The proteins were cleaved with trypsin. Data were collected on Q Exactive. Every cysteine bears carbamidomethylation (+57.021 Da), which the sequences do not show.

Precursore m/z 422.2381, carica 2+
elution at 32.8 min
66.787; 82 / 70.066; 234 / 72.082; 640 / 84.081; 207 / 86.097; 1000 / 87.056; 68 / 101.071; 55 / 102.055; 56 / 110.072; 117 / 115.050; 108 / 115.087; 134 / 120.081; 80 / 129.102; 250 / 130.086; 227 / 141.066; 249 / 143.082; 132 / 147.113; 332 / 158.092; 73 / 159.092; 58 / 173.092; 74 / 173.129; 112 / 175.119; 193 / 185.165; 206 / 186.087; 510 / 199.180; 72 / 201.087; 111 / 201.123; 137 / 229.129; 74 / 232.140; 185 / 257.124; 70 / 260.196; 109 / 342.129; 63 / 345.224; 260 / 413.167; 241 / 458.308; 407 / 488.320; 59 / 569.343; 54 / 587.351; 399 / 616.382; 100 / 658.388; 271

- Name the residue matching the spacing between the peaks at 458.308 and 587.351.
  Observed difference: 129.043. Matching residue: glutamate (E). Residue mass: 129.043.

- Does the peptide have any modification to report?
  Modifications to report: none.

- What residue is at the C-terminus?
  R, arginine.

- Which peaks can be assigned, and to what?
  immonium L/I 86.097
a2 87.056
immonium E 102.055
b2 115.050
internal-AA-CO 115.087
internal-AA 143.082
a3 158.092
internal-AE-CO 173.092
y1 175.119
b3 186.087
internal-AE 201.087
a4 229.129
y2 232.140
b4 257.124
y3 345.224
y4 458.308
y5-H2O 569.343
y5 587.351
y6 658.388

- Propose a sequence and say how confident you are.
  {"GGAAELLGR": 0.95}

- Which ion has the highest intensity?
  That peak, m/z 86.097, is immonium L/I: the immonium ion of leucine or isoleucine.

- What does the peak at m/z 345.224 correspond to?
  m/z 345.224 is due to y3, that is, the last 3 residues (LGR), charge 1+.

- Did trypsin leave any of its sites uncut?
  No.